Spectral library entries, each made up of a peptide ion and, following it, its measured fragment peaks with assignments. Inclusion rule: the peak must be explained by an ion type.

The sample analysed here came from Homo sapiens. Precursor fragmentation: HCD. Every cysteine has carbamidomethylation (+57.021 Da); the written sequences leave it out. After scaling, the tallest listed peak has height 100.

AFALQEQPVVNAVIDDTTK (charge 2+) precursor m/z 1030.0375
147.113|8.9% = y1
191.118|3.2% = a2
219.113|16.9% = b2
242.150|11.2% = LQ internal
258.108|9.0% = QE internal
290.150|44.5% = b3
313.187|6.4% = ALQ internal
368.157|2.7% = QEQ-18 internal
371.193|2.9% = LQE internal
375.238|6.3% = a4
386.167|10.4% = QEQ internal
403.234|9.9% = b4
464.237|2.5% = y4
531.294|7.5% = b5
579.263|13.2% = y5
580.347|3.2% = PVVNAV internal
643.305|2.5% = b6-17
660.335|14.5% = b6
692.346|16.5% = y6
788.388|7.3% = b7
791.424|10.4% = y7
976.499|19.4% = y9
1075.567|15.5% = y10
1271.686|100.0% = y12
1381.719|2.6% = y13-18
1382.730|14.8% = y13-17
1399.752|10.8% = y13
1511.781|2.6% = y14-17
1528.795|16.3% = y14
1639.828|7.6% = y15-17
1656.867|7.7% = y15
P(correct): 99%